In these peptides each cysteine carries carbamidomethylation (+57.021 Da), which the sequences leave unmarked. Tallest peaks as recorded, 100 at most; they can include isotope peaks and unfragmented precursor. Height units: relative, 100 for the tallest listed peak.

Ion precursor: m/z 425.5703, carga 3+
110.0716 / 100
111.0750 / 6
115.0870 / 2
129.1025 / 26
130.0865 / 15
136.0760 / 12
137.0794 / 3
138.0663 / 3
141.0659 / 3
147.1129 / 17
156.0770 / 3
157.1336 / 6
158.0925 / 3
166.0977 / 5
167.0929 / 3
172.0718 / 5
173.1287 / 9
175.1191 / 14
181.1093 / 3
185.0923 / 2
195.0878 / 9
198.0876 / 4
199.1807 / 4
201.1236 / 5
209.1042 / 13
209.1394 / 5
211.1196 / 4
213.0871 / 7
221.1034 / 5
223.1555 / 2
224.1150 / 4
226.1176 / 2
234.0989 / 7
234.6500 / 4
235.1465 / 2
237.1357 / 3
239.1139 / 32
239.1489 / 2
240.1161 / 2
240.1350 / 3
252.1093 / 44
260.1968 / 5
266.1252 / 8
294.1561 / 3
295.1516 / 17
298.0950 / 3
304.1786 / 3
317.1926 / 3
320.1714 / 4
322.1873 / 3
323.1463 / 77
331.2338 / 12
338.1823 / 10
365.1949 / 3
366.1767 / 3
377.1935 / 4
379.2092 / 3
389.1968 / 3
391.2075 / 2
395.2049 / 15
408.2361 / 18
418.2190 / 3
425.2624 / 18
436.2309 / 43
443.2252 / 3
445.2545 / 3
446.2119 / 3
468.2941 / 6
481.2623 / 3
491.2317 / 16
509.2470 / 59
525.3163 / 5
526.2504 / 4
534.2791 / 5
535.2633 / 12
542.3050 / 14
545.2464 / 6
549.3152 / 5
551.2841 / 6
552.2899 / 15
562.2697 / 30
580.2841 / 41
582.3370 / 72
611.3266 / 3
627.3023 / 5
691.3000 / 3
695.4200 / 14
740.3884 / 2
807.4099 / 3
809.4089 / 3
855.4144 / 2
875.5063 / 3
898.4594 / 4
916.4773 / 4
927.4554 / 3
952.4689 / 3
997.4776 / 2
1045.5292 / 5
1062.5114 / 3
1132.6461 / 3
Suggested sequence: HTVGNALGGHAIK
Assignment confidence: confident
Mods: none
Theoretical neutral mass: 1273.6891 Da
Intensity explained: 68%
Bonds covered: 11 of 12
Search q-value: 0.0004
Neutral mass: 1273.689 Da
Order taken from the database: H1-T2
Fragment assignments:
m/z 110.0716: imm(H)
m/z 111.0750: imm(H) 13C
m/z 129.1025: y(1)-H2O
m/z 130.0865: y(1)-NH3
m/z 147.1129: y(1)
m/z 167.0929: internal GH-CO
m/z 172.0718: internal GN
m/z 173.1287: internal TV-CO
m/z 181.1093: internal HA-CO
m/z 195.0878: internal GH
m/z 201.1236: internal TV
m/z 209.1042: internal HA
m/z 211.1196: a(2)
m/z 221.1034: b(2)-H2O
m/z 234.6500: y(4)++
m/z 239.1139: b(2)
m/z 240.1161: b(2) 13C
m/z 252.1093: internal GGH
m/z 260.1968: y(2)
m/z 266.1252: internal GHA
m/z 320.1714: b(3)-H2O
m/z 322.1873: internal HAI
m/z 323.1463: internal GGHA
m/z 331.2338: y(3)
m/z 338.1823: b(3)
m/z 365.1949: internal LGGH
m/z 377.1935: b(4)-H2O
m/z 379.2092: internal GHAI
m/z 395.2049: b(4)
m/z 468.2941: y(4)
m/z 491.2317: b(5)-H2O
m/z 509.2470: b(5)
m/z 525.3163: y(5)
m/z 552.2899: a(6)
m/z 562.2697: b(6)-H2O
m/z 580.2841: b(6)
m/z 582.3370: y(6)
m/z 695.4200: y(7)
m/z 807.4099: b(9)

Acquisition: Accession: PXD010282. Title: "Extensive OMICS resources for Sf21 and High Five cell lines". Species listed for the study: Spodoptera frugiperda and Trichoplusia ni. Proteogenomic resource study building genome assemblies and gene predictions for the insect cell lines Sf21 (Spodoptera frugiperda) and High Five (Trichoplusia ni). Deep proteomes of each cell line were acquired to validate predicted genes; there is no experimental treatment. Cell pellets lysed by sonication in RapiGest, reduced/alkylated, TCA precipitated, LysC/trypsin digested, HLB desalted, offline high-pH RP fractionation into 10 pooled fractions; nanoLC-MS/MS DDA HCD on Orbitrap Fusion Lumos. Recorded for this sample: strain: Sf21; material: cells; extract: tryptic peptides, high pH reversed-phase prefractionated; method: MaxQuant Andromeda peak list, HCD FTMS. Protease used: trypsin. Peaks come from MaxQuant's processed lists, in which most multiply charged fragments are given as 1+.